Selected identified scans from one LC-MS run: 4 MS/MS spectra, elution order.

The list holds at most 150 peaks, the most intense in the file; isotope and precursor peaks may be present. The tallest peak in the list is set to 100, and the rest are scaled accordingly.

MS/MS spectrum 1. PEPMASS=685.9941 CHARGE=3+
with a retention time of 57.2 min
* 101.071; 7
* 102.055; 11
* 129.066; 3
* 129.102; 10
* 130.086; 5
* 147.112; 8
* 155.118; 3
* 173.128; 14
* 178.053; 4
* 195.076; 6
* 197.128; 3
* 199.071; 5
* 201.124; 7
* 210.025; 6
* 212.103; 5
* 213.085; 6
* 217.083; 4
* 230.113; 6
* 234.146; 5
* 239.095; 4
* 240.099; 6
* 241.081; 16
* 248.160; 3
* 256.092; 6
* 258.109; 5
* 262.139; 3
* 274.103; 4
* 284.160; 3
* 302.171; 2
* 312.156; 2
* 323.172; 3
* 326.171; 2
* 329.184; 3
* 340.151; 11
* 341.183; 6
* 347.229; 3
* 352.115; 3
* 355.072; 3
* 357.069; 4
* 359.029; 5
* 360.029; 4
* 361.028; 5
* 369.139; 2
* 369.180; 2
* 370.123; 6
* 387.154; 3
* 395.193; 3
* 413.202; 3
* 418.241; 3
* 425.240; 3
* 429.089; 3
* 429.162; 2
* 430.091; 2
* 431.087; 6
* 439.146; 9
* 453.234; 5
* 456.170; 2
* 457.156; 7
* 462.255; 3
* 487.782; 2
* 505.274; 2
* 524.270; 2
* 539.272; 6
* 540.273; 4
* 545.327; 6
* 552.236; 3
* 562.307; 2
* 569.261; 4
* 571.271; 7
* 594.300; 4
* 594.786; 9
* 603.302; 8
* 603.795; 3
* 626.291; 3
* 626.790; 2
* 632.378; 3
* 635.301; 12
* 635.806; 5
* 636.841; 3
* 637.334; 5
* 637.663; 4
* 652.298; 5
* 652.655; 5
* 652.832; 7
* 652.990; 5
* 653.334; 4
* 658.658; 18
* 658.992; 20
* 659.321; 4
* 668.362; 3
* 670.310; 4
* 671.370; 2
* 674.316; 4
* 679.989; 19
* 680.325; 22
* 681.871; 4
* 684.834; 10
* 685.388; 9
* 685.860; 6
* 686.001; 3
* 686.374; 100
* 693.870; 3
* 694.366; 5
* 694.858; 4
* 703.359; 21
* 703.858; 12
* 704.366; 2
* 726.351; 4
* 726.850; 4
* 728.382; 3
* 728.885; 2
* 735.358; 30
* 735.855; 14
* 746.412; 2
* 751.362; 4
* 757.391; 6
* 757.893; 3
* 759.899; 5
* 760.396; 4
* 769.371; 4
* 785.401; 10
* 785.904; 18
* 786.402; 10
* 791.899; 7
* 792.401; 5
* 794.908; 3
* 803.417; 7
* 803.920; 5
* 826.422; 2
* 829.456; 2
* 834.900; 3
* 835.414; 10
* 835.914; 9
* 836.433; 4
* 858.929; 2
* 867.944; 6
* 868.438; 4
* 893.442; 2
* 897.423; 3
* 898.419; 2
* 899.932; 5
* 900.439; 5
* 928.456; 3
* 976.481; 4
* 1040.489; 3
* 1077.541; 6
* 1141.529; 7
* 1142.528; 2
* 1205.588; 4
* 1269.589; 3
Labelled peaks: 147.112 is y1 | 262.139 is y2 | 418.241 is y3 | 632.378 is y5 | 746.412 is y6 | 893.442 is y7 | 1040.489 is y8 | 1141.529 is y9 | 571.271 is y9(2+) | 1269.589 is y10 | 635.301 is y10(2+) | 735.358 is y12(2+) | 791.899 is y13(2+) | 835.414 is y14(2+) | 899.932 is y15(2+) | 258.109 is b2 | 387.154 is b3 | 129.102 is y1-H2O | 130.086 is y1-NH3 | 829.456 is y7-CH4SO | 976.481 is y8-CH4SO | 1077.541 is y9-CH4SO | 539.272 is y9-CH4SO(2+) | 1205.588 is y10-CH4SO | 603.302 is y10-CH4SO(2+) | 626.291 is y10-H2O(2+) | 703.359 is y12-CH4SO(2+) | 726.351 is y12-H2O(2+) | 759.899 is y13-CH4SO(2+) | 803.417 is y14-CH4SO(2+) | 826.422 is y14-H2O(2+) | 240.099 is b2-H2O | 241.081 is b2-NH3 | 369.139 is b3-H2O | 370.123 is b3-NH3 | 456.170 is b4-H2O | 457.156 is b4-NH3 | 569.261 is b5-H2O | 670.310 is b6-H2O | 769.371 is b7-H2O | 897.423 is b8-H2O | 101.071 is a1 | 230.113 is a2 | 679.989 is prec-H2O(3+) | 284.160 is int(SIT-H2O) | 302.171 is int(SIT) | 329.184 is int(TVQ) | 102.055 is imm. E | 626.790 is y10-H2O(2+) 13C | 635.806 is y10(2+) 13C | 680.325 is prec-H2O(3+) 13C | 703.858 is y12-CH4SO(2+) 13C | 704.366 is y12-CH4SO(2+) 13C2 | 726.850 is y12-H2O(2+) 13C | 735.855 is y12(2+) 13C | 760.396 is y13-CH4SO(2+) 13C | 792.401 is y13(2+) 13C | 803.920 is y14-CH4SO(2+) 13C | 835.914 is y14(2+) 13C | 898.419 is b8-H2O 13C | 900.439 is y15(2+) 13C | 1142.528 is y9 13C
Assignment: QEESITVQTM(ox)M(ox)NTLRDK
Est. probability: 99%
Intensity explained: 43%
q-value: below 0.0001
Protein match: Secernin-1 (SCRN1, Q12765)
Position in protein: 245-261

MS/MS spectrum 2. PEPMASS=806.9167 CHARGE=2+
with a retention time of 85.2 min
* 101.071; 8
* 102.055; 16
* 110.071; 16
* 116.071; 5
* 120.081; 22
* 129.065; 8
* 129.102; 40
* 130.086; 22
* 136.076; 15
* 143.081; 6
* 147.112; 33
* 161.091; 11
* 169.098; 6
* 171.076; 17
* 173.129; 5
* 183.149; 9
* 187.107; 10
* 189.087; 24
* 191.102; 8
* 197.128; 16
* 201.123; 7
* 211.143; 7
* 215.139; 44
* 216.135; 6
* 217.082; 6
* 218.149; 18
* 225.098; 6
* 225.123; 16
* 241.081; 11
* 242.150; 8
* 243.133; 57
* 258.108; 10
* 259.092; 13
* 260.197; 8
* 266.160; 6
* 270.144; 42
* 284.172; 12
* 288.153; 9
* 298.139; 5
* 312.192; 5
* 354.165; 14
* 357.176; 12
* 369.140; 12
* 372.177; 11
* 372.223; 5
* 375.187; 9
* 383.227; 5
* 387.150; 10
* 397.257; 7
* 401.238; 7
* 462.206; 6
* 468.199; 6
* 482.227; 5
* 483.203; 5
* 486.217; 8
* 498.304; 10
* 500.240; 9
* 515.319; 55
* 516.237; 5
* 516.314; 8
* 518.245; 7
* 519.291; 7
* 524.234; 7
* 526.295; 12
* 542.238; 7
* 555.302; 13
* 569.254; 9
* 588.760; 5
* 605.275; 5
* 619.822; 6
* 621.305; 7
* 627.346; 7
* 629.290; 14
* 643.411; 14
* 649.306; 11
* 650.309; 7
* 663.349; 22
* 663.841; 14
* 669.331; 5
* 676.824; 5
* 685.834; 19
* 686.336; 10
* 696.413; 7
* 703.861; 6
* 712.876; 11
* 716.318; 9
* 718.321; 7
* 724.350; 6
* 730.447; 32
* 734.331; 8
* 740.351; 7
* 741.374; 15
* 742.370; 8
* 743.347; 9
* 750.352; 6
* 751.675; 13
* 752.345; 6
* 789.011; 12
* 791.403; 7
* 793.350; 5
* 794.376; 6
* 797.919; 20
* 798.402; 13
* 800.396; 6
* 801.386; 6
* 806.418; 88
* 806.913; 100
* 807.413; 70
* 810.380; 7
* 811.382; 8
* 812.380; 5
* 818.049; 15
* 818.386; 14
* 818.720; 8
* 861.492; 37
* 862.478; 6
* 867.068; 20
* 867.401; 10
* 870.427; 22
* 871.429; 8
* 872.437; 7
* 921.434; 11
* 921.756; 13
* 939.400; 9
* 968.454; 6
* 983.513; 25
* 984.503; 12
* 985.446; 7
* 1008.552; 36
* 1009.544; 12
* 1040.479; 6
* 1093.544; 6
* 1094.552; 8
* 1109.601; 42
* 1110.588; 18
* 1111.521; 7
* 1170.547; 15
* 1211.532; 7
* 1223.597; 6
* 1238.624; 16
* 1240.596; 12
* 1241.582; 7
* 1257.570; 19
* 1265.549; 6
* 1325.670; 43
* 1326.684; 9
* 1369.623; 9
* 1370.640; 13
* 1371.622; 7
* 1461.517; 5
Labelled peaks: 147.112 is y1 | 218.149 is y2 | 515.319 is y5 | 643.411 is y6 | 730.447 is y7 | 861.492 is y8 | 1008.552 is y9 | 1109.601 is y10 | 555.302 is y10(2+) | 1238.624 is y11 | 619.822 is y11(2+) | 1325.670 is y12 | 663.349 is y12(2+) | 712.876 is y13(2+) | 189.087 is b2 | 288.153 is b3 | 375.187 is b4 | 605.275 is b6 | 752.345 is b7 | 129.102 is y1-H2O | 130.086 is y1-NH3 | 201.123 is y2-NH3 | 401.238 is y4-NH3 | 703.861 is y13-H2O(2+) | 171.076 is b2-H2O | 270.144 is b3-H2O | 357.176 is b4-H2O | 486.217 is b5-H2O | 734.331 is b7-H2O | 1265.549 is b12-NH3 | 161.091 is a2 | 724.350 is a7 | 797.919 is prec-H2O(2+) | 798.402 is prec-NH3(2+) | 806.913 is prec(2+) | 169.098 is int(VS-H2O) | 187.107 is int(VS) | 216.135 is int(SK) | 217.082 is int(SE) | 102.055 is imm. E | 120.081 is imm. F | 807.413 is prec(2+) 13C | 1326.684 is y12 13C
Assignment: STVSETFMSKPSIAK
Est. probability: 99%
Intensity explained: 44%
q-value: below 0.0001

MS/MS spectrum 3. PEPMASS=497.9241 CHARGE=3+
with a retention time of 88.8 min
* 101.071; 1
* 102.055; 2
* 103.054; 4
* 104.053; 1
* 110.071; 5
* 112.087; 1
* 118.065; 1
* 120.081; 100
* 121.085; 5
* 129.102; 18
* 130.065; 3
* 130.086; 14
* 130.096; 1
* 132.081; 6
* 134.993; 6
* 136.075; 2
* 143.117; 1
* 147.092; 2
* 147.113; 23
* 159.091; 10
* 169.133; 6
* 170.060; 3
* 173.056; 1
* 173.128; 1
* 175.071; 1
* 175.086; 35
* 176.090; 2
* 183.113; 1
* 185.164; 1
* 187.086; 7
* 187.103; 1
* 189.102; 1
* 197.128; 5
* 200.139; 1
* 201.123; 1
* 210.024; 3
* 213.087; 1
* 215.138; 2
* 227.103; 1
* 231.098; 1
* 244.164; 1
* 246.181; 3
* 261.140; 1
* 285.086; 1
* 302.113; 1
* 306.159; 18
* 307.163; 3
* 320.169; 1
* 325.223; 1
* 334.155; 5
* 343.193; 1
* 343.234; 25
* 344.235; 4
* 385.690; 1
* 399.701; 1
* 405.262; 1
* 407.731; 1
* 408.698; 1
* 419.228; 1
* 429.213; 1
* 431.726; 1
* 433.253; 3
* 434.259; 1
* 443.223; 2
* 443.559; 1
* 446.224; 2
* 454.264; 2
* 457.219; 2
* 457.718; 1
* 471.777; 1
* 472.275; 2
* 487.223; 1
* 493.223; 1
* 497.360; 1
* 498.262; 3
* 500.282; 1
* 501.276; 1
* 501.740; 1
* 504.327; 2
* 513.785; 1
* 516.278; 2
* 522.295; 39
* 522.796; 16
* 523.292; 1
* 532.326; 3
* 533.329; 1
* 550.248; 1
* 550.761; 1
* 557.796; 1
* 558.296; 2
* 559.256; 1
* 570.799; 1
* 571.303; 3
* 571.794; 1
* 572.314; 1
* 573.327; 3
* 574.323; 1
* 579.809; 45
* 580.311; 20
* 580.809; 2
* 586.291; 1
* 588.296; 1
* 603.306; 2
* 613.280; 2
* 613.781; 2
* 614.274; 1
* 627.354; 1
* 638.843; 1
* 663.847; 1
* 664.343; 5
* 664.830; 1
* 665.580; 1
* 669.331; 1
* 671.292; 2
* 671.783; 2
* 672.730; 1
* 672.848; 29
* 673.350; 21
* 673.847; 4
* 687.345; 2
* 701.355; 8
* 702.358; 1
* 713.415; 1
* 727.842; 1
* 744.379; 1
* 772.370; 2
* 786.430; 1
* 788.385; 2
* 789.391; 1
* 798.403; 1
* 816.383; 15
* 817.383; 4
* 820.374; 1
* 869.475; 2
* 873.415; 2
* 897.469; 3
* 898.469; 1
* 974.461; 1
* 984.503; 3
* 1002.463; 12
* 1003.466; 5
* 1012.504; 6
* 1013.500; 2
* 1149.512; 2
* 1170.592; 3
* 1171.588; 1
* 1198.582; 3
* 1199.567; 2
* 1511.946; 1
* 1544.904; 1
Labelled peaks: 147.113 is y1 | 246.181 is y2 | 343.234 is y3 | 472.275 is y4 | 573.327 is y5 | 786.430 is y7 | 471.777 is y8(2+) | 522.295 is y9(2+) | 579.809 is y10(2+) | 672.848 is y11(2+) | 334.155 is b2 | 820.374 is b6 | 129.102 is y1-H2O | 130.086 is y1-NH3 | 325.223 is y3-H2O | 454.264 is y4-H2O | 513.785 is y9-NH3(2+) | 570.799 is y10-H2O(2+) | 663.847 is y11-H2O(2+) | 501.740 is b8-H2O(2+) | 306.159 is a2 | 169.133 is int(PV-CO) | 173.128 is int(VT-CO) | 183.113 is int(VT-H2O) | 197.128 is int(PV) | 201.123 is int(VT) | 213.087 is int(TE-H2O) | 227.103 is int(EP) | 231.098 is int(TE) | 302.113 is int(WD) | 487.223 is int(DTRN) | 102.055 is imm. E | 112.087 is imm. R-NH3 | 120.081 is imm. F | 159.091 is imm. W | 121.085 is imm. F 13C | 307.163 is a2 13C | 344.235 is y3 13C | 522.796 is y9(2+) 13C | 580.311 is y10(2+) 13C | 580.809 is y10(2+) 13C2 | 673.350 is y11(2+) 13C | 673.847 is y11(2+) 13C2
Assignment: FWDTRNVTEPVK
Est. probability: 99%
Intensity explained: 63%
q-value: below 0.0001
Protein match: EARP and GARP complex-interacting protein 1 (EIPR1, Q53HC9)
Position in protein: 255-266

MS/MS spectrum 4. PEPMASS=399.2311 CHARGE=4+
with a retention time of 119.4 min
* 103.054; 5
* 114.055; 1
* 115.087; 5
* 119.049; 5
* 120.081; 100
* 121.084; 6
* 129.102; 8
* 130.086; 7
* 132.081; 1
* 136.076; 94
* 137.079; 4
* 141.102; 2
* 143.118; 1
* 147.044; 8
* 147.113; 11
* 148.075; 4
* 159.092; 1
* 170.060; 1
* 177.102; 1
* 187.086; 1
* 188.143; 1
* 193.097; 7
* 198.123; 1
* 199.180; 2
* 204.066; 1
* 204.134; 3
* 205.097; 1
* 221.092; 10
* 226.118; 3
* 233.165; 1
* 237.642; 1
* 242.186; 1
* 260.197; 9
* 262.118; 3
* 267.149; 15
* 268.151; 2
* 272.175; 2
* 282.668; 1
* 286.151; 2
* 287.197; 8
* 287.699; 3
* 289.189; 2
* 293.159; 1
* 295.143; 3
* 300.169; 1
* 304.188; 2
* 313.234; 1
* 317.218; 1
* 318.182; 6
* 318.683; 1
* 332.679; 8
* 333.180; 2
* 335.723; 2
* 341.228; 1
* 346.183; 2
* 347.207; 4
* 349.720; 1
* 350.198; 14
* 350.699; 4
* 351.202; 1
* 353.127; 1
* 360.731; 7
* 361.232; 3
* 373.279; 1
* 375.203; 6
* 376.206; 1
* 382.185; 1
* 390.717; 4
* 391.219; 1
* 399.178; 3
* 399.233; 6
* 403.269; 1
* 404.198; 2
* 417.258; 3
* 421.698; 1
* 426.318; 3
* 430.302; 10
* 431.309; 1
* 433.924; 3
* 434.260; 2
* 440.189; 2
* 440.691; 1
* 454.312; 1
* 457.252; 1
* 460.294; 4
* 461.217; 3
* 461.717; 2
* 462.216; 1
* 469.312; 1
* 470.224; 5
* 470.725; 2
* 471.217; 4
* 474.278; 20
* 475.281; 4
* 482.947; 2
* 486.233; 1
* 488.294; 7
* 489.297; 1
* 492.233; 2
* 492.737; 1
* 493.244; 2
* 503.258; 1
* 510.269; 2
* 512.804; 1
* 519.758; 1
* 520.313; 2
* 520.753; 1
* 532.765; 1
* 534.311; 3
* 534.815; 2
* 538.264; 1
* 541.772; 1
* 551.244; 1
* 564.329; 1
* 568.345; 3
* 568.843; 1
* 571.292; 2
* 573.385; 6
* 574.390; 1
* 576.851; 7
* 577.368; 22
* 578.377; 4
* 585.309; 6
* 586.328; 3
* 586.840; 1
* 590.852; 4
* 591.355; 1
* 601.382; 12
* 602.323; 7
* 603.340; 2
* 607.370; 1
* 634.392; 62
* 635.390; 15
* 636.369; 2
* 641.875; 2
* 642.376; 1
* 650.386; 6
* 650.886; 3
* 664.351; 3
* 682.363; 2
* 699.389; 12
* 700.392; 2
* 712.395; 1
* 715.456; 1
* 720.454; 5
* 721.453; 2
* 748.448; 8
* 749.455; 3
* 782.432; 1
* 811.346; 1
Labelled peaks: 147.113 is y1 | 204.134 is y2 | 417.258 is y4 | 474.278 is y5 | 237.642 is y5(2+) | 699.389 is y7 | 350.198 is y7(2+) | 520.313 is y10(2+) | 347.207 is y10(3+) | 576.851 is y11(2+) | 650.386 is y12(2+) | 433.924 is y12(3+) | 482.947 is y13(3+) | 295.143 is b2 | 782.432 is b6 | 129.102 is y1-H2O | 130.086 is y1-NH3 | 457.252 is y5-NH3 | 585.309 is y6-NH3 | 293.159 is y6-NH3(2+) | 682.363 is y7-NH3 | 641.875 is y12-NH3(2+) | 267.149 is a2 | 399.233 is prec(4+) | 341.228 is int(IRA) | 454.312 is int(IRAI) | 488.294 is int(FIRA) | 564.329 is int(FFIR) | 120.081 is imm. F | 121.084 is imm. F 13C | 268.151 is a2 13C | 350.699 is y7(2+) 13C | 351.202 is y7(2+) 13C2 | 434.260 is y12(3+) 13C | 475.281 is y5 13C | 489.297 is int(FIRA) 13C | 642.376 is y12-NH3(2+) 13C | 650.886 is y12(2+) 13C | 700.392 is y7 13C
Assignment: FFFIRAIPQGGRGK
Est. probability: 99%
Intensity explained: 37%
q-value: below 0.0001
Protein match: A-type potassium channel modulatory protein DPP6 (DPP6, P42658)
Position in protein: 446-459

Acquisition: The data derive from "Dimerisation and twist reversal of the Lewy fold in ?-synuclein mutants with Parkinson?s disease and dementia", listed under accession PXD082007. Sample source (organism): Homo sapiens. Recorded for this sample: material: brain; extract: sarkosyl-insoluble fraction; clinical group: Parkinson's disease; method: label-free LC-MS/MS, Q Exactive Plus. Enzyme: trypsin. Method used for fragmentation: HCD.